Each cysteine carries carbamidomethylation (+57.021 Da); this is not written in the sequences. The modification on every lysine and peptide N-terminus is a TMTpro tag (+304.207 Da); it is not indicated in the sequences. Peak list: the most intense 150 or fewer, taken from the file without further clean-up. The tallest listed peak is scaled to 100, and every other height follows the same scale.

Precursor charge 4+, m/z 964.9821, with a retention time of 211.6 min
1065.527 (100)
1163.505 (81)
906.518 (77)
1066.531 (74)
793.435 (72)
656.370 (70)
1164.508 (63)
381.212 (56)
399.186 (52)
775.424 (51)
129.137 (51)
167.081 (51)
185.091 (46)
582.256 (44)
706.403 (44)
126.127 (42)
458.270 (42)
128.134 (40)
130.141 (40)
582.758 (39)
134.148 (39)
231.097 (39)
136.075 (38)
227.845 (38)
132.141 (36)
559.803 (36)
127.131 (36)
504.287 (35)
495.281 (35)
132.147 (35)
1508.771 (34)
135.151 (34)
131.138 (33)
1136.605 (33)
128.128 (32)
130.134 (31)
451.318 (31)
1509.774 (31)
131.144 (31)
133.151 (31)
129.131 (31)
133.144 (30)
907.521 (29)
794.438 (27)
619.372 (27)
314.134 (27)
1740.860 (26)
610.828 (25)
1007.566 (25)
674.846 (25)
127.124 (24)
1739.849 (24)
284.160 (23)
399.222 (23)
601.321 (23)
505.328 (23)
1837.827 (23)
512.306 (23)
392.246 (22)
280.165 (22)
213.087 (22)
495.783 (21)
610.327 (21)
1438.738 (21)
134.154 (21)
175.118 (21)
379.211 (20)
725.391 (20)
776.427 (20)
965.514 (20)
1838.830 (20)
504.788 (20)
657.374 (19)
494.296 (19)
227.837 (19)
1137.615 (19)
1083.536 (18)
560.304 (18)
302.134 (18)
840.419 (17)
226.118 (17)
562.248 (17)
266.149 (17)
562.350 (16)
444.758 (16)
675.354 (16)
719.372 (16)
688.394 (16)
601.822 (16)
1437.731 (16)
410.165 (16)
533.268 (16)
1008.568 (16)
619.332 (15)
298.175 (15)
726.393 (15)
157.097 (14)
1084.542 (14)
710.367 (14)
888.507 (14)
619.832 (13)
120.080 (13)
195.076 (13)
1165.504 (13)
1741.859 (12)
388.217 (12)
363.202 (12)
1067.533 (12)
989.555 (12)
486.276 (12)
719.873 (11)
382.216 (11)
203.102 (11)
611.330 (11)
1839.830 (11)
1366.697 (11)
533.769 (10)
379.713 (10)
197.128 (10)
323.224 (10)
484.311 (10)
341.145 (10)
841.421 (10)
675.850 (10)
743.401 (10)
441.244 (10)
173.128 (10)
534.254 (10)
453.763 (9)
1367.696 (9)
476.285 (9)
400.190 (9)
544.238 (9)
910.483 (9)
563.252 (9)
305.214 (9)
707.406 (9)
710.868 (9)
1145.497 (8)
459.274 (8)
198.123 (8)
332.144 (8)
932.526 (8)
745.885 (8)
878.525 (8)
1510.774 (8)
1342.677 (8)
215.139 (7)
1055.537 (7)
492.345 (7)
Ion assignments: 175.118 -> y_1 | 458.270 -> y_4 | 280.165 -> y_5++ | 656.370 -> y_6 | 1163.505 -> y_10 | 582.256 -> y_10++ | 1837.827 -> y_16 | 392.246 -> b_1 | 505.328 -> b_2 | 562.350 -> b_3 | 619.372 -> b_4 | 706.403 -> b_5 | 793.435 -> b_6 | 906.518 -> b_7 | 1007.566 -> b_8 | 1136.605 -> b_9 | 1366.697 -> b_11 | 1437.731 -> b_12 | 1508.771 -> b_13 | 441.244 -> y_4-NH3 | 725.391 -> y_7-H3PO4 | 363.202 -> y_7-H3PO4++ | 840.419 -> y_8-H3PO4 | 1065.527 -> y_10-H3PO4 | 1145.497 -> y_10-H2O | 533.268 -> y_10-H3PO4++ | 1739.849 -> y_16-H3PO4 | 688.394 -> b_5-H2O | 775.424 -> b_6-H2O | 888.507 -> b_7-H2O | 989.555 -> b_8-H2O | 878.525 -> a_7 | 157.097 -> internal PS-CO | 167.081 -> internal PS-H2O | 185.091 -> internal PS | 197.128 -> internal LT-H2O | 198.123 -> internal PQ-CO | 203.102 -> internal TE-CO | 213.087 -> internal TE-H2O | 215.139 -> internal LT | 226.118 -> internal PQ | 231.097 -> internal TE | 266.149 -> internal PSV-H2O | 284.160 -> internal PSV | 298.175 -> internal PSL | 302.134 -> internal TEA | 314.134 -> internal TET-H2O | 332.144 -> internal TET | 341.145 -> internal PQD | 399.186 -> internal PSVD | 399.222 -> internal PSLT | 512.306 -> internal PSLTL | 562.248 -> internal PSVDY | 136.075 -> immonium Y | 305.214 -> tag ion | 126.127 -> tag reporter | 127.124 -> tag reporter | 127.131 -> tag reporter | 128.128 -> tag reporter | 128.134 -> tag reporter | 129.131 -> tag reporter | 129.137 -> tag reporter | 130.134 -> tag reporter | 130.141 -> tag reporter | 131.138 -> tag reporter | 131.144 -> tag reporter | 132.141 -> tag reporter | 132.147 -> tag reporter | 133.144 -> tag reporter | 133.151 -> tag reporter | 134.148 -> tag reporter | 134.154 -> tag reporter | 135.151 -> tag reporter | 400.190 -> internal PSVD M+1 | 459.274 -> y_4 M+1 | 533.769 -> y_10-H3PO4++ M+1 | 563.252 -> internal PSVDY M+1 | 582.758 -> y_10++ M+1 | 657.374 -> y_6 M+1 | 707.406 -> b_5 M+1 | 726.393 -> y_7-H3PO4 M+1 | 776.427 -> b_6-H2O M+1 | 794.438 -> b_6 M+1 | 841.421 -> y_8-H3PO4 M+1 | 907.521 -> b_7 M+1 | 1008.568 -> b_8 M+1 | 1066.531 -> y_10-H3PO4 M+1 | 1067.533 -> y_10-H3PO4 M+2 | 1137.615 -> b_9 M+1 | 1164.508 -> y_10 M+1 | 1165.504 -> y_10 M+2 | 1367.696 -> b_11 M+1 | 1438.738 -> b_12 M+1 | 1509.774 -> b_13 M+1 | 1510.774 -> b_13 M+2 | 1740.860 -> y_16-H3PO4 M+1 | 1741.859 -> y_16-H3PO4 M+2 | 1838.830 -> y_16 M+1 | 1839.830 -> y_16 M+2
Best hit: SLGGSSLTETEAAPSLTLPSVDYIPQDS(+79.97)PTPSVR
Confidence in the match: 0.99
Alternatives: nothing close
Modifications: phosphorylation on S28; Formula: C158[13C]7H268N39[15N]2O62P; Precursor mass error: +0.0 ppm; Matched intensity: 76%; Bond coverage: 18 of 33; Precursor neutral mass: 3855.899 Da; Residues the ladder does not order: T10-E11, P14-L18, P19-I24, P25-S28, P31-V33

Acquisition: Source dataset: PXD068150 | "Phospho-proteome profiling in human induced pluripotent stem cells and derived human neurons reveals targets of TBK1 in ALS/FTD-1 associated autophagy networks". Species: Homo sapiens. The study identifies TBK1 phosphorylation targets linked to ALS/FTD by comparing isogenic induced pluripotent stem cell lines with different TBK1 genotypes, both as proliferating stem cells and as induced excitatory neurons. Samples were multiplexed with TMTpro 18-plex labels and analysed by phosphoproteomics normalised to protein abundance. Digestion was done with trypsin. Fragmented using HCD.